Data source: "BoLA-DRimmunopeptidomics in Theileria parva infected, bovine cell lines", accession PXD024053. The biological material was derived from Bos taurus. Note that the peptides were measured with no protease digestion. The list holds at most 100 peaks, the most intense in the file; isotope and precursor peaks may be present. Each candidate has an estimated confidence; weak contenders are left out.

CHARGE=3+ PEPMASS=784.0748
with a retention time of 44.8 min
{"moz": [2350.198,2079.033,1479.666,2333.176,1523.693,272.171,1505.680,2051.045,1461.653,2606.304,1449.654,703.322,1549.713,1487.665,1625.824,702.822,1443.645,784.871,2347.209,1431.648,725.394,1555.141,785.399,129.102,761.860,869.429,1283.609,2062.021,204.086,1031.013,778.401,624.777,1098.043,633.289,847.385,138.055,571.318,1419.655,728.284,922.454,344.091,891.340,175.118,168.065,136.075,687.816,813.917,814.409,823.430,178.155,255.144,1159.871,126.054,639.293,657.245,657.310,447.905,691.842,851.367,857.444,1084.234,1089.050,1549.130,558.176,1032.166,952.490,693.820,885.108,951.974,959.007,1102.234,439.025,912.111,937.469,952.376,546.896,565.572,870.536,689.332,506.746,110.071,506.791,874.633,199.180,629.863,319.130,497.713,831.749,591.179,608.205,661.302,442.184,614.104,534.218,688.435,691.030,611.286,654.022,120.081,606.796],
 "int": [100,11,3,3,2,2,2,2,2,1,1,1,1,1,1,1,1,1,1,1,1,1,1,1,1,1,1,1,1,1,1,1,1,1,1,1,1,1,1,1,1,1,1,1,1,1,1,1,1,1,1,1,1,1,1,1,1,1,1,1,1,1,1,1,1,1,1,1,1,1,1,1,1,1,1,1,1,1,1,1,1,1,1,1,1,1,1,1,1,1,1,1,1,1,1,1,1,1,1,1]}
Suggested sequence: GSHSLRYFYTAVSRPGLGEPR
Match probability: 60%
Neutral mass: 2349.203 Da
Fragment assignments:
immonium H 110.071
immonium F 120.081
immonium Y 136.075
y1 175.118
y2-NH3 255.144
y2 272.171
y5 571.318
b10 2+ 606.796
b12 2+ 691.842
y7 725.394
prec-NH3 3+ 778.401
b19-H2O 2+ 1031.013
b11 1283.609
b14 1625.824
y18-H2O 2051.045
b19-NH3 2062.021
b19 2079.033
prec 2350.198